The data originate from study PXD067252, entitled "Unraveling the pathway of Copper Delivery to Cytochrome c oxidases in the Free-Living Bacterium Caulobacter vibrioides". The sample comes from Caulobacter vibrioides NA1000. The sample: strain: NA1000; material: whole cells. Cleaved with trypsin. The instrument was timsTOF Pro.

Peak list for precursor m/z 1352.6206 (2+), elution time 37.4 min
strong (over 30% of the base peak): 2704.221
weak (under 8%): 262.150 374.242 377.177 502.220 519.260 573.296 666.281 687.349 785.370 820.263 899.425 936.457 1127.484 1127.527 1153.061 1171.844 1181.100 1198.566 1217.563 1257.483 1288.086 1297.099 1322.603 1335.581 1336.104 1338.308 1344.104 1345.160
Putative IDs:
* DGVETYGTIAANQWAGGNPDNPVDSR | 90%
Theoretical neutral mass: 2703.2161 Da; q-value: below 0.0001; Observed mass: 2703.227 Da; Order not shown by the fragments: D1-T5, Y6-W14, G16-N18, P19-D20, P22-V23, S25-R26
What each peak is:
y2+ 262.150
y3+ 377.177
b5+ 502.220
y5+ 573.296
y6+ 687.349
y8+ 899.425
y11+ 1127.527
y12+ 1198.566
prec-NH3++ 1344.104